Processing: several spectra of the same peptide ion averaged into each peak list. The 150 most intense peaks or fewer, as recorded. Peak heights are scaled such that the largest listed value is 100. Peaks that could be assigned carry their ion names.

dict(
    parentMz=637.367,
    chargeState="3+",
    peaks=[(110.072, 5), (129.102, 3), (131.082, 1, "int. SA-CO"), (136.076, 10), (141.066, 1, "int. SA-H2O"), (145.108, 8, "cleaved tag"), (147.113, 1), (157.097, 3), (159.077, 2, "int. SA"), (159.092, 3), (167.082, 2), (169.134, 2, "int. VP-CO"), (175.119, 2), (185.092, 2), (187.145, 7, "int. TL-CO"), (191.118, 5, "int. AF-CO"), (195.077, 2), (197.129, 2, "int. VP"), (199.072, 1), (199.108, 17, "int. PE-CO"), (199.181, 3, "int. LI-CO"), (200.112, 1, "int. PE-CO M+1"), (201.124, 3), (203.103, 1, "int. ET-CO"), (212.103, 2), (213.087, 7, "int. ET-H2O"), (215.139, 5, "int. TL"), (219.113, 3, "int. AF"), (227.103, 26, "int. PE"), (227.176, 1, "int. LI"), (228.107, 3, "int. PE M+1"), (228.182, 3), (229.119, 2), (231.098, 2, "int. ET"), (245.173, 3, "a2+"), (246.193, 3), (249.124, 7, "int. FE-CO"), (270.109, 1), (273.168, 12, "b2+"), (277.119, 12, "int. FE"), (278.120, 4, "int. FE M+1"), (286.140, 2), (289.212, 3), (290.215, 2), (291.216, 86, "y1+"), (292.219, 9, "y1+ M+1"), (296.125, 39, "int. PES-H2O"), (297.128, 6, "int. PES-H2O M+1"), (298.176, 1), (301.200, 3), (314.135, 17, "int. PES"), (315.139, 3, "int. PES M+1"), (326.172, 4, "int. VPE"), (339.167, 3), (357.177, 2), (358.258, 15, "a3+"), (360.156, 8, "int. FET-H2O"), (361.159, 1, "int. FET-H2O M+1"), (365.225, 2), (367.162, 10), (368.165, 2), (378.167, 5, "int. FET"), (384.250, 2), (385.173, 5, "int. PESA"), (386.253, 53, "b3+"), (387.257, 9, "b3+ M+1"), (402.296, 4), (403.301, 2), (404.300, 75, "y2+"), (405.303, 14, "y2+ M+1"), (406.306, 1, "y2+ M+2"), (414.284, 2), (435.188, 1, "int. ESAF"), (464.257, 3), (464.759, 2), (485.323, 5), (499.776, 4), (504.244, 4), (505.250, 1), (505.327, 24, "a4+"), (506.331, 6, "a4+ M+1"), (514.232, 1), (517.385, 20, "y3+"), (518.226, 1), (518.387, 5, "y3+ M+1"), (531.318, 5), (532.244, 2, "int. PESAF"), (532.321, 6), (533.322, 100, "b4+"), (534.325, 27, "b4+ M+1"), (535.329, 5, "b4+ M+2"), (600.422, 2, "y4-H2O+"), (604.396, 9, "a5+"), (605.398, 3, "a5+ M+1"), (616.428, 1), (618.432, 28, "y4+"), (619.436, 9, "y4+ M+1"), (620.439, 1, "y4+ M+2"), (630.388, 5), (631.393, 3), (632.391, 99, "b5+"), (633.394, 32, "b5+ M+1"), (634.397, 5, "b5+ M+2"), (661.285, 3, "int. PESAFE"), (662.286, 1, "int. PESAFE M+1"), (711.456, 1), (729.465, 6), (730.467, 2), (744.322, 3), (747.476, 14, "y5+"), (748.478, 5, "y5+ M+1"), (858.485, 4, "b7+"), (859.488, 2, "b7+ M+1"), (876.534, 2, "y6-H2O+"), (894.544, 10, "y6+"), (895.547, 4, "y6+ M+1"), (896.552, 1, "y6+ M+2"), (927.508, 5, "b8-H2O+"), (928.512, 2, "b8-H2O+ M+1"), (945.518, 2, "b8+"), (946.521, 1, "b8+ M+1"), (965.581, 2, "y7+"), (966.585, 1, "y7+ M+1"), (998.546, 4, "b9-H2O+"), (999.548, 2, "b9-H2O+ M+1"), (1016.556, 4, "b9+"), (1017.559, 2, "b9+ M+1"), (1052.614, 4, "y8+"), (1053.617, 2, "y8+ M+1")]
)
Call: [iTRAQ4plex]-GALFVPESAFETLIK[iTRAQ4plex] - 99%
Mods: an iTRAQ 4-plex tag on the N-terminus and an iTRAQ 4-plex tag on K15 | Formula: C85[13C]6H144N18[15N]2O24 | Calculated mass: 1909.0804 Da | Intensity explained: 87% | Bonds covered: 12 of 14

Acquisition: Species sampled: Plasmodium falciparum. Peptide fragmentation: HCD.